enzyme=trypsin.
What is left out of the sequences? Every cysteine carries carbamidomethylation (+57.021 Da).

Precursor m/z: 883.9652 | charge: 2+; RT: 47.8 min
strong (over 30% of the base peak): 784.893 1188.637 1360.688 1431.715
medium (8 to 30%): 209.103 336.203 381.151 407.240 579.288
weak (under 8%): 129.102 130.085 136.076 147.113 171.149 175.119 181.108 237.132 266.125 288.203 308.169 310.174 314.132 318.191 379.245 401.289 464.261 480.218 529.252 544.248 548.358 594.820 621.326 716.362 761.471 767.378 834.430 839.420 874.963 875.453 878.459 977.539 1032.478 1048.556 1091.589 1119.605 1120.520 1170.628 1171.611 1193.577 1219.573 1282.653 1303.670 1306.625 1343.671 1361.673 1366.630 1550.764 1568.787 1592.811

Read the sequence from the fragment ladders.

Given a precursor m/z of 883.9652 and a charge of 2+, the neutral mass equals 1765.916 Da.

y ladder, read from the C-terminal end, beginning with water plus a proton (19.018):
y1 175.119: +156.101 = R
y2 288.203: +113.084 = L/I
y3 401.289: +113.086 = L/I
y4 548.358: +147.069 = F
y6 761.471: +213.113 = tentatively G + R, or N + V, order unknown
y8 977.539: +216.068 = tentatively D + T, or E + S, order unknown
y9 1091.589: +114.050 = N
y10 1188.637: +97.048 = P
y11 1303.670: +115.033 = D
y12 1360.688: +57.018 = G
y13 1431.715: +71.027 = A
y14 1568.787: +137.072 = H
The whole peptide (MH+) lies 198.14 above the last y ion, matching tentatively V + V

The b ions, taken from the N-terminus, build up from a proton (1.007):
b ion 336.203: +335.196 = an unread stretch
b ion 407.240: +71.037 = A
b ion 464.261: +57.021 = G
b ion 579.288: +115.027 = D
b ion 1120.520: +541.232 = an unread stretch
b ion 1219.573: +99.053 = V
b ion 1366.630: +147.057 = F
b ion 1592.811: +226.181 = tentatively L/I + L/I
Gap from the last b ion to MH+ - H2O: 156.10 = R

Joining the ladders at b 1120.520 and y 761.471: 114.06 = N

What the steps support is <198.14>HAGDPN<216.068>NVFLLR; they leave the rest open. Each L may be isoleucine.

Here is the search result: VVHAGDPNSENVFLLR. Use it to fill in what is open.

The gap of 198.14 is VV, calculated 198.137.
The gap of 216.068 is SE, calculated 216.075.
Total: 1765.911 Da calculated, 1765.916 Da from the precursor.

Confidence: 0.99
Peak assignments: [(171.15, "a(2)"), (175.12, "y(1)"), (181.11, "internal HA-CO"), (209.10, "internal HA"), (266.13, "internal HAG"), (288.20, "y(2)"), (308.17, "internal VHA"), (318.19, "b(3)-H2O"), (336.20, "b(3)"), (379.25, "a(4)"), (381.15, "internal HAGD"), (401.29, "y(3)"), (407.24, "b(4)"), (464.26, "b(5)"), (548.36, "y(4)"), (579.29, "b(6)"), (594.82, "y(10)²⁺"), (716.36, "y(13)²⁺"), (761.47, "y(6)"), (784.89, "y(14)²⁺"), (834.43, "y(15)²⁺"), (874.96, "prec-H2O²⁺"), (875.45, "prec-NH3²⁺"), (977.54, "y(8)"), (1091.59, "y(9)"), (1120.52, "b(11)"), (1170.63, "y(10)-H2O"), (1171.61, "y(10)-NH3"), (1188.64, "y(10)"), (1219.57, "b(12)"), (1303.67, "y(11)"), (1343.67, "y(12)-NH3"), (1360.69, "y(12)"), (1366.63, "b(13)"), (1431.72, "y(13)"), (1550.76, "y(14)-H2O"), (1568.79, "y(14)"), (1592.81, "b(15)")]